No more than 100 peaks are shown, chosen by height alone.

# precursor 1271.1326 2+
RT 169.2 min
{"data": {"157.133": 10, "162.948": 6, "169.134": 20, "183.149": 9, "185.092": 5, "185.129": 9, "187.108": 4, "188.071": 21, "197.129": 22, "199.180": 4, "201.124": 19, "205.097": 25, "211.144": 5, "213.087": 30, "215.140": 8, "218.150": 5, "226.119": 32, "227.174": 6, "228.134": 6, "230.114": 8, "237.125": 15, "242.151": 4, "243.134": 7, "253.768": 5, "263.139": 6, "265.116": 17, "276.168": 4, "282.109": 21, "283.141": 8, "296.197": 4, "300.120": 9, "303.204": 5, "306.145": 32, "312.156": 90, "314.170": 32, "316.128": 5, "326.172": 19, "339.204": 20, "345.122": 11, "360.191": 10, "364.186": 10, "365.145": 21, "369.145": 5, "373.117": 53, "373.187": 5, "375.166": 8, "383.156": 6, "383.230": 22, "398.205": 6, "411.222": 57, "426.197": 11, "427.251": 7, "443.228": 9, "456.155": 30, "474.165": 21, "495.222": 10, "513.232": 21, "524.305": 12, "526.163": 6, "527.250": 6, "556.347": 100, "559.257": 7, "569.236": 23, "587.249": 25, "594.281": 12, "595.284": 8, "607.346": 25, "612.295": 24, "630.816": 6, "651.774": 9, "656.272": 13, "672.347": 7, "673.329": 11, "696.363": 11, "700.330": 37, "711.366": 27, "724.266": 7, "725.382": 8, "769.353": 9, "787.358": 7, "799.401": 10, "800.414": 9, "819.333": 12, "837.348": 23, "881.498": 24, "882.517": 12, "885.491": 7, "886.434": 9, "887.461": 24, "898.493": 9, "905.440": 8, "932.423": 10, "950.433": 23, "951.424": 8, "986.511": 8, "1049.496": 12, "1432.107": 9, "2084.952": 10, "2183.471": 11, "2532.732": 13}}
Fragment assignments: 205.097: y1 +W | 306.145: y2 +T | 724.266: b6 | 837.348: b7 +L | 950.433: b8 +I | 1049.496: b9 +V | 819.333: b7-H2O | 932.423: b8-H2O
Best match: YSPDC[Carbamidomethyl]TLIVVSNPVDVLTYVTW - 0.90
Modified residues: carbamidomethylation on C5
Calculated mass: 2540.2509 Da
Error: -0.1 ppm
Explained intensity: 9%
Bond coverage: 6 of 21
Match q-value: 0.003
Observed mass: 2540.251 Da
Peptide ends: one end was not made by the enzyme
Order not shown by the fragments: Y1-T6, V10-V20

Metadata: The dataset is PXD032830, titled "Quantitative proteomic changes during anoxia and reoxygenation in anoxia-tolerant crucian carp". Sample conditions: organism: Carassius carassius. The digest was prepared with trypsin. Acquired on Q Exactive.